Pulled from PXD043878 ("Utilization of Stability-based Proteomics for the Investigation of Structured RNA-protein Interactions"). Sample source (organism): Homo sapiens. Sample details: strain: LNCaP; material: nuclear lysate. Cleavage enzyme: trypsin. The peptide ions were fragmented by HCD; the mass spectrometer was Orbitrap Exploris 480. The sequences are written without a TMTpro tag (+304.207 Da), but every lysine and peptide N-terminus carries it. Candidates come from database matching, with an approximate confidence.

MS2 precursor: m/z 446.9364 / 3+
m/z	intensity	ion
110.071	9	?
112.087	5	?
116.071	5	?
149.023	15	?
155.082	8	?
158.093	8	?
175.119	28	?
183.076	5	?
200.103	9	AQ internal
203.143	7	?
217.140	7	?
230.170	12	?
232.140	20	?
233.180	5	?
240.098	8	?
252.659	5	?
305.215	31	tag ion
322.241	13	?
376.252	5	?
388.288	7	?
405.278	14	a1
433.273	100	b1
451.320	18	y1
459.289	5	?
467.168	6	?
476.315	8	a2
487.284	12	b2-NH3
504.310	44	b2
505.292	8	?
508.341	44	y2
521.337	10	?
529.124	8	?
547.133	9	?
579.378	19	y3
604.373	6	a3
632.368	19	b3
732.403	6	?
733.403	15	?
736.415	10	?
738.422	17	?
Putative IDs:
  QAQQAGK, 99%
Chemical formula: C45[13C]14H101N13[15N]4O17
Intensity explained: 55%
Cleavages seen: 6 of 6
Measured neutral mass: 1337.787 Da